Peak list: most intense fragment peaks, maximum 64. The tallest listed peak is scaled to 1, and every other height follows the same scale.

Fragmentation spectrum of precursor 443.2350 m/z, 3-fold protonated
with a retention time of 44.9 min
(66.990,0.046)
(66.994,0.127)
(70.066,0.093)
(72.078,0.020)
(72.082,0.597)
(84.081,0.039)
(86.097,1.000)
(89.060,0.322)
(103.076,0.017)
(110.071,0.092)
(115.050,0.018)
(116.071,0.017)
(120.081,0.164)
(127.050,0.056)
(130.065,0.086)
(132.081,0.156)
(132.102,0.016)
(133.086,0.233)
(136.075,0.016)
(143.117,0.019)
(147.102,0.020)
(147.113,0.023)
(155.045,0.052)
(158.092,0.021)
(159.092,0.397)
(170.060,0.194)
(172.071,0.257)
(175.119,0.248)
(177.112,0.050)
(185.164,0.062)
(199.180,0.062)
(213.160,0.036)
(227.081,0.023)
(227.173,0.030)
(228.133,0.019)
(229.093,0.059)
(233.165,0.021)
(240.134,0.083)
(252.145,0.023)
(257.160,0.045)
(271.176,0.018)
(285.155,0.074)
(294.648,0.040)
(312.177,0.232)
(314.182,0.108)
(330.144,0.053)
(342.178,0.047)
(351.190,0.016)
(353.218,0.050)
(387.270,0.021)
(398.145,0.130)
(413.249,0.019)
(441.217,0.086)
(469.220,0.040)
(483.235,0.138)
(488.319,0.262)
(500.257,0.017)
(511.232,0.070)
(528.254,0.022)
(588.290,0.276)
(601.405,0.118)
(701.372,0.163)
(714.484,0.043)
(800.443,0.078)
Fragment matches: 72.082 (Imm-V) | 86.097 (Imm-L/I) | 110.071 (Imm-H) | 115.050 (internal-GG) | 120.081 (Imm-F) | 158.092 (y1-NH3) | 159.092 (Imm-W) | 172.071 (internal-GGG) | 175.119 (y1) | 185.164 (internal-IV-CO) | 213.160 (internal-IV) | 228.133 (internal-GGI) | 229.093 (internal-GGGG) | 285.155 (internal-GGGI) | 294.648 (y4++) | 312.177 (y2) | 351.190 (y5++) | 441.217 (y3) | 528.254 (b6) | 588.290 (y4) | 701.372 (y5) | 800.443 (y6)
Rank 1: WGGGGIVLFEHR
Chance of being right: 99%
Other candidates: n/a
Chemical formula: C62H90N18O15 | Intensity explained: 57% | Backbone bonds with an ion: 6 of 11 | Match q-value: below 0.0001 | From protein: Beta/gamma crystallin family protein (CCNA_01075, A0A0H3C5H4) | Position in protein: 55-66 | Taxon: Caulobacter vibrioides | Observed mass: 1326.683 Da | Order taken from the database: W1-I6

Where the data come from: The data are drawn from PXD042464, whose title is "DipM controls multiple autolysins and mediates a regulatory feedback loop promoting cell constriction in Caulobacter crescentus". organism=Caulobacter vibrioides. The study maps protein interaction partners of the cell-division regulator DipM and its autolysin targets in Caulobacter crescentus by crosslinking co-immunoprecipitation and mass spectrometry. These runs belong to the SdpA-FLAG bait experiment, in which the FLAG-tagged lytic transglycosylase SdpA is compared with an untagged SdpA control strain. Conditions of this sample: strain: NA1000 derivative; material: cells; extract: anti-FLAG co-immunoprecipitation after formaldehyde crosslinking. Digestion: trypsin. Acquired on Q Exactive Plus with HCD.